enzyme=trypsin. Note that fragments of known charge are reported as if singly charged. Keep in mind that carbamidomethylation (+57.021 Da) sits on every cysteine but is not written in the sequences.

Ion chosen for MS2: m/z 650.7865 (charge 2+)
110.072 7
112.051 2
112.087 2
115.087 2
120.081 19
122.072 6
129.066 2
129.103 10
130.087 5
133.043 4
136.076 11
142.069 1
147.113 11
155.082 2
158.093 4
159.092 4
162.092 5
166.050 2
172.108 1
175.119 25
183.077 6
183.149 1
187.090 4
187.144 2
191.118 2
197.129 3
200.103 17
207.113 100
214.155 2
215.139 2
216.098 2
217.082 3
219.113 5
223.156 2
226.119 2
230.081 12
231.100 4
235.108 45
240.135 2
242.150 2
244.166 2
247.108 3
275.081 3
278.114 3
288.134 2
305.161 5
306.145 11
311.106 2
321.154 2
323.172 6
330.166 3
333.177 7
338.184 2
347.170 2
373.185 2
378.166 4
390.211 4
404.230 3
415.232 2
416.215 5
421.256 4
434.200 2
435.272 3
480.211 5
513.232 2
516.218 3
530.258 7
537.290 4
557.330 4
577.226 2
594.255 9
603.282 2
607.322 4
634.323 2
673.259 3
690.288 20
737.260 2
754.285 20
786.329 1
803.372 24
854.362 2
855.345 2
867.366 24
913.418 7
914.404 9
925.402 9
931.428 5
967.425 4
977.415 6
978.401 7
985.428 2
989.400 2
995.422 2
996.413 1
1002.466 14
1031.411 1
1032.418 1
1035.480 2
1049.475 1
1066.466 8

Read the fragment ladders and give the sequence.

In neutral form, the 2+ precursor at m/z 650.7865 has a mass of 1299.558 Da.

y series, C-terminal residue first, counted from water plus a proton (19.018):
y1 147.113: +128.095 = K
y? 333.177: +186.064 = tentatively W, or A + D, or E + G, order unknown
y? 480.211: +147.034 = M(+15.99)
y? 594.255: +114.044 = N
y? 754.285: +160.030 = C(+57.02)
y? 867.366: +113.081 = L/I
y? 995.422: +128.056 = Q
y? 1066.466: +71.044 = A
Subtracting the last y ion from MH+: 234.10 = tentatively A + Y, or F + S, or H + P, order unknown

The b series is read from the N-terminus and starts from a proton (1.007):
b2 235.108: +234.101 = tentatively A + Y, or F + S, or H + P, order unknown
b3 306.145: +71.037 = A
b4 434.200: +128.055 = Q

What the steps support is <234.101>AQLCNM(ox)<186.064>K; they leave the rest open. L = Leu or Ile.

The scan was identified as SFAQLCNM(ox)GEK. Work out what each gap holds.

SF accounts for the 234.101 gap (calc. 234.100).
GE accounts for the 186.064 gap (calc. 186.064).
The peptide's calculated mass is 1299.559 Da.

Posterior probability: 99%
Peak identities: immonium F at 120.081, y1-H2O at 129.103, y1-NH3 at 130.087, immonium C(cam) at 133.043, y1 at 147.113, int AQ-CO at 172.108, int FA-CO at 191.118, int AQ at 200.103, a2 at 207.113, int QL-CO at 214.155, int FA at 219.113, b2 at 235.108, int QL at 242.150, int CN at 275.081, b3-H2O at 288.134, b3 at 306.145, y3 at 333.177, int FAQ at 347.170, y4-CH4SO at 416.215, b4 at 434.200, y4 at 480.211, b5-NH3 at 530.258, y5-NH3 at 577.226, y5 at 594.255, b6-NH3 at 690.288, y6-NH3 at 737.260, y6 at 754.285, y7-CH4SO at 803.372, y7 at 867.366, y8-CH4SO at 931.428, y8-H2O at 977.415, y8-NH3 at 978.401, y8 at 995.422, y9-CH4SO at 1002.466, y9 at 1066.466